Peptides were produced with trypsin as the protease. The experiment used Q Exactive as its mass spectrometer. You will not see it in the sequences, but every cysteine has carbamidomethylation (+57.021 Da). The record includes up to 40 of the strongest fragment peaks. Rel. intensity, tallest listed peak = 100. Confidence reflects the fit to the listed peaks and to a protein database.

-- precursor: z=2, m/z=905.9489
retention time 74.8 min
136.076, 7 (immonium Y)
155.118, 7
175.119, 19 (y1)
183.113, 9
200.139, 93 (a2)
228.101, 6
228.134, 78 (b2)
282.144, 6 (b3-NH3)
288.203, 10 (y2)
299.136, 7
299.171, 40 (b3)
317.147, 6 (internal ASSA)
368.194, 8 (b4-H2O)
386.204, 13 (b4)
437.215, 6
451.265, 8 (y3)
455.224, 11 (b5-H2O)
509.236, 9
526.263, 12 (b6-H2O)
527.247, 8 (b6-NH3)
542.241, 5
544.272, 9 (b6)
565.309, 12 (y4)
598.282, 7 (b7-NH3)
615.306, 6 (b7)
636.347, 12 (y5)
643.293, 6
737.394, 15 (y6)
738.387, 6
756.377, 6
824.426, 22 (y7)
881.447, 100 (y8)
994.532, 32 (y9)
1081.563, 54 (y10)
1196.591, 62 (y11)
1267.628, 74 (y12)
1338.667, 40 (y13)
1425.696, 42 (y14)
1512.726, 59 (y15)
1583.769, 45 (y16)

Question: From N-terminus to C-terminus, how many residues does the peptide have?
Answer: 18 residues long.

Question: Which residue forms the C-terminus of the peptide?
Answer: Arginine, symbol R.

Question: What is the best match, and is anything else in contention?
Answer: NIASSAADSLGSTANYLR
Est. probability: 99%

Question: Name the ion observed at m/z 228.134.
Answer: The ion at m/z 228.134 is b2, corresponding to the first 2 residues (NI), charge 1+.

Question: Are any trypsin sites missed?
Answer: None present.